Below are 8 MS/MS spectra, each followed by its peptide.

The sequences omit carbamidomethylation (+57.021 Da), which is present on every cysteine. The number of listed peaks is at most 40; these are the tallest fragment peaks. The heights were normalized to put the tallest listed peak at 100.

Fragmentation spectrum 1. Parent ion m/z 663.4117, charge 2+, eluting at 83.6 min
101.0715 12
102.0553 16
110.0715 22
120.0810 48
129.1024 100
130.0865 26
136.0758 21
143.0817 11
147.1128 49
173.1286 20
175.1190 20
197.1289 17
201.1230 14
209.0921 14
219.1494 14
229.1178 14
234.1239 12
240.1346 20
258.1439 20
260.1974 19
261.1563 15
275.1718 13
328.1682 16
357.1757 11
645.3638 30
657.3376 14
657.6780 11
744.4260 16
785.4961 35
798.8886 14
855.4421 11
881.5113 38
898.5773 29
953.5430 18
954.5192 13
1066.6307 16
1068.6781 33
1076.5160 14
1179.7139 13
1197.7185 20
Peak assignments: y1 (147.1128), y2 (260.1974), y7 (785.4961), y8 (898.5773), y10 (1068.6781), y11 (1197.7185), b2 (258.1439), b9 (953.5430), b10 (1066.6307), b11 (1179.7139), y1-H2O (129.1024), y1-NH3 (130.0865), b2-H2O (240.1346), Q immonium (101.0715), E immonium (102.0553)
Sequence: KEGLLGLQNLLK
How sure: 0.99
Matched intensity: 49%; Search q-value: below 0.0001; Order not fixed by the main ion series: G3-L4, G6-N9

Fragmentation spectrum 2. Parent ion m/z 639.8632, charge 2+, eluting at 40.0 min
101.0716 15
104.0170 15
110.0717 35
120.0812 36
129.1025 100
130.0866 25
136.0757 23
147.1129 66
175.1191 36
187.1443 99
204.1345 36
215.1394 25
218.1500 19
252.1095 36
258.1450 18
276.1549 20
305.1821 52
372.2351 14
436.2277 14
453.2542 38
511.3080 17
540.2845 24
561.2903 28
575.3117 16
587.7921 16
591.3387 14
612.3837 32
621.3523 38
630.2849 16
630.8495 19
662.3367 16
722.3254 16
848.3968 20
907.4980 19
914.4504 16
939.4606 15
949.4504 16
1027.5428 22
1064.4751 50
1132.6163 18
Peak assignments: y1 (147.1129), y2 (218.1500), y3 (305.1821), b3 (372.2351), b11 (1132.6163), y1-H2O (129.1025), y1-NH3 (130.0866), F immonium (120.0812)
Sequence: SKRPALFSSSAK
How sure: 0.90
Matched intensity: 29%; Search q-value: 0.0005; Source protein: General transcription factor 3C polypeptide 5 (GTF3C5, Q9Y5Q8); Protein's organism: Homo sapiens; Order not fixed by the main ion series: S1-R3, P4-S9

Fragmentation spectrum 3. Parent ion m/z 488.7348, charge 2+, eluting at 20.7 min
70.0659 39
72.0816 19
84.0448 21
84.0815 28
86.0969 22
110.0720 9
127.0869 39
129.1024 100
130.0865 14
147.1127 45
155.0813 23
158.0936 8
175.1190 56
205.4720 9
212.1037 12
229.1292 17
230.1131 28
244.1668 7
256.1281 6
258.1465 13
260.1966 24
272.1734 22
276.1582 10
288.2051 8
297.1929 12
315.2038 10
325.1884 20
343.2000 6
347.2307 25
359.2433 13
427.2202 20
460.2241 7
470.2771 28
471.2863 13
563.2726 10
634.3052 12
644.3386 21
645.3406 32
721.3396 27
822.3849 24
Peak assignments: y1 (147.1127), y5 (563.2726), y6 (634.3052), y7 (721.3396), y8 (822.3849), y9^2 (460.2241), b2 (155.0813), b3 (256.1281), y1-H2O (129.1024), y1-NH3 (130.0865), a2 (127.0869), P immonium (70.0659), E-H2O immonium (84.0448), K-NH3 immonium (84.0815)
Sequence: GPTSADETAK
How sure: 0.99
Matched intensity: 46%; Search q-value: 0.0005; Source protein: tRNA (guanine(27)-N(2))-dimethyltransferase (TRMT1L, Q7Z2T5); Protein's organism: Homo sapiens; Order not fixed by the main ion series: D6-A9

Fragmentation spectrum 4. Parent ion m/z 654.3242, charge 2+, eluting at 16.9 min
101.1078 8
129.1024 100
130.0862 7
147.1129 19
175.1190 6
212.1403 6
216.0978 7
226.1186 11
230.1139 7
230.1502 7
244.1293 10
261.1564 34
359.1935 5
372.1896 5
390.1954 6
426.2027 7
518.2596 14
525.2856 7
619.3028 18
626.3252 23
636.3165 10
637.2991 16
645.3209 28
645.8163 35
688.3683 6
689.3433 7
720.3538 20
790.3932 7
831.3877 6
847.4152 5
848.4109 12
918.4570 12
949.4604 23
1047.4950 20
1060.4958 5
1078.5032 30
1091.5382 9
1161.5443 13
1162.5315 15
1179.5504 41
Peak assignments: y1 (147.1129), y2 (261.1564), y3 (390.1954), y5 (518.2596), y6 (619.3028), y7 (720.3538), y8 (848.4109), y9 (949.4604), y10 (1078.5032), y11 (1179.5504), b2 (230.1502), b3 (359.1935), b6 (689.3433), b7 (790.3932), b8 (847.4152), b9 (918.4570), b10 (1047.4950), b11 (1161.5443), y1-H2O (129.1024), y1-NH3 (130.0862), y2-NH3 (244.1293), y3-H2O (372.1896), y8-NH3 (831.3877), y10-H2O (1060.4958), y11-NH3 (1162.5315), b2-H2O (212.1403), a1 (101.1078), precursor-H2O^2 (645.3209), precursor-NH3^2 (645.8163), int. TQ (230.1139)
Sequence: KTETQTTGAENK
How sure: 0.99
Matched intensity: 84%; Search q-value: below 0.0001; Source protein: Kanadaptin (SLC4A1AP, Q9BWU0); Protein's organism: Homo sapiens; Order not fixed by the main ion series: none

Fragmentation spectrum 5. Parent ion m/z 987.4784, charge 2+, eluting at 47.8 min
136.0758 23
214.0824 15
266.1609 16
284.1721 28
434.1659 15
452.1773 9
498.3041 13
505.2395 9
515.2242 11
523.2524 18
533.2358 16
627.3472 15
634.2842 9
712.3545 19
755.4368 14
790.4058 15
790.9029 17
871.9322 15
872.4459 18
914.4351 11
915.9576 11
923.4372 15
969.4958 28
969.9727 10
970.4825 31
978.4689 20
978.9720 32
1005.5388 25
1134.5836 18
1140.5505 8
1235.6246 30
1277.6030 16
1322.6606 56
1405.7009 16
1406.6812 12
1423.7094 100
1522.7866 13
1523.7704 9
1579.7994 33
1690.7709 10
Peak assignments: y2 (284.1721), y4 (498.3041), y5 (627.3472), y6 (755.4368), y8 (1005.5388), y9 (1134.5836), y10 (1235.6246), y11 (1322.6606), y12 (1423.7094), y12^2 (712.3545), y13 (1522.7866), y14 (1579.7994), y14^2 (790.4058), y15^2 (871.9322), b5 (452.1773), b16 (1690.7709), b17^2 (914.4351), y2-H2O (266.1609), y12-H2O (1405.7009), y12-NH3 (1406.6812), b3-H2O (214.0824), b5-H2O (434.1659), b6-H2O (533.2358), b7-H2O (634.2842), precursor-H2O^2 (978.4689), precursor-NH3^2 (978.9720), Y immonium (136.0758), y14^2 isotope (790.9029)
Sequence: GSSYGVTSTESYKETLHK
How sure: 0.99
Matched intensity: 77%; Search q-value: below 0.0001; Source protein: RNA-binding protein 10 (RBM10, P98175); Protein's organism: Homo sapiens; Order not fixed by the main ion series: G1-S3, S11-Y12, T15-L16

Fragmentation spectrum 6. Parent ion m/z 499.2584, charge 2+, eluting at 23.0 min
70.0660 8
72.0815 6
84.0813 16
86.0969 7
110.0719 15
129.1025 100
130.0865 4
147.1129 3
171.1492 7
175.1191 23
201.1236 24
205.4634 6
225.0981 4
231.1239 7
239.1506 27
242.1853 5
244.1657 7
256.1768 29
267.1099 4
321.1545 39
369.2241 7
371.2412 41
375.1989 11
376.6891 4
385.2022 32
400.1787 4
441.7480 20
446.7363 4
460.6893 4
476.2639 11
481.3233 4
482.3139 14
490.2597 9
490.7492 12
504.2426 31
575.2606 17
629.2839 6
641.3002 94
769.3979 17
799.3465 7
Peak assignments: y1 (175.1191), y3 (375.1989), y4 (504.2426), y5 (641.3002), y5^2 (321.1545), y6 (769.3979), y6^2 (385.2022), y7^2 (441.7480), y6-NH3^2 (376.6891), b4-H2O (476.2639), a2 (201.1236), precursor-NH3^2 (490.7492), int. LK (242.1853), int. HE (267.1099), K-NH3 immonium (84.0813), L/I immonium (86.0969), H immonium (110.0719)
Sequence: DLKHEAER
How sure: 0.99
Matched intensity: 53%; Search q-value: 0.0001; Source protein: Probable ATP-dependent RNA helicase DDX10 (DDX10, Q13206); Protein's organism: Homo sapiens; Order not fixed by the main ion series: A6-E7

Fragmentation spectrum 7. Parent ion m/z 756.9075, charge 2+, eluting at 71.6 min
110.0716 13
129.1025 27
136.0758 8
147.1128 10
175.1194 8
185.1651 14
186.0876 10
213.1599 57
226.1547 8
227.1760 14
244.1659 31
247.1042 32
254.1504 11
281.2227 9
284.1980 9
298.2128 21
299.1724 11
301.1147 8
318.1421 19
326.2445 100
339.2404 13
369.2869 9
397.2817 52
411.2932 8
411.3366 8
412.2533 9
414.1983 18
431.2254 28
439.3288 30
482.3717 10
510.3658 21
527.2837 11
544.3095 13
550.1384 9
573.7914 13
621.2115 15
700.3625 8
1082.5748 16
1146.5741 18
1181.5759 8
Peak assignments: y1 (175.1194), y9 (1146.5741), y9^2 (573.7914), y12^2 (700.3625), y9-CH4SO (1082.5748), H immonium (110.0716), Y immonium (136.0758)
Sequence: IPGVPIM[Oxidation]YISNHR
How sure: 0.90
Matched intensity: 11%; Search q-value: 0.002; Source protein: rRNA-processing protein FCF1 homolog (FCF1, Q9Y324); Protein's organism: Homo sapiens; Order not fixed by the main ion series: P2-V4, P5-H12

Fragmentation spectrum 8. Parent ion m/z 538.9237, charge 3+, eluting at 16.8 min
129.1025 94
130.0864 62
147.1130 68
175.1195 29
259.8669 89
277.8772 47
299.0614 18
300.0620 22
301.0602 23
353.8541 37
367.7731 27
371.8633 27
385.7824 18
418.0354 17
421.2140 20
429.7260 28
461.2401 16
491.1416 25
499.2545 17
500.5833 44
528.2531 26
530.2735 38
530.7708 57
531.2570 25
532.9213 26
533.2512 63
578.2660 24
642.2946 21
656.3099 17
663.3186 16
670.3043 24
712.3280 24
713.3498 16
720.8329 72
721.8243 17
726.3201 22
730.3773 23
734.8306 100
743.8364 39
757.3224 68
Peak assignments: y1 (147.1130), y6 (730.3773), y7^2 (429.7260), y12^3 (500.5833), b4 (528.2531), b5 (642.2946), b6 (757.3224), b9^2 (578.2660), b11^2 (670.3043), b12^2 (734.8306), y1-H2O (129.1025), y1-NH3 (130.0864), y7-NH3^2 (421.2140), y11-H2O^2 (663.3186), b12-NH3^2 (726.3201), precursor-H2O^3 (532.9213), precursor-NH3^3 (533.2512)
Sequence: DRQQNDQNRPSEK
How sure: 0.99
Matched intensity: 51%; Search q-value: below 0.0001; Source protein: Nuclear speckle splicing regulatory protein 1 (NSRP1, Q9H0G5); Protein's organism: Homo sapiens; Order not fixed by the main ion series: R2-Q4, N8-R9, P10-S11

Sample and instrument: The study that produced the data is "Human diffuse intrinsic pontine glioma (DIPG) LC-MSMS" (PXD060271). The specimen is from Homo sapiens. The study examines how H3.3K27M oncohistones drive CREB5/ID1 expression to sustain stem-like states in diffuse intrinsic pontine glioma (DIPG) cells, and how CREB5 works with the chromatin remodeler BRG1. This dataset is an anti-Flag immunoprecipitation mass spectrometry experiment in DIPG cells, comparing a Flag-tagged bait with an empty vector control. The protease used was trypsin. Fragmentation was carried out by HCD, with Q Exactive HF as the instrument.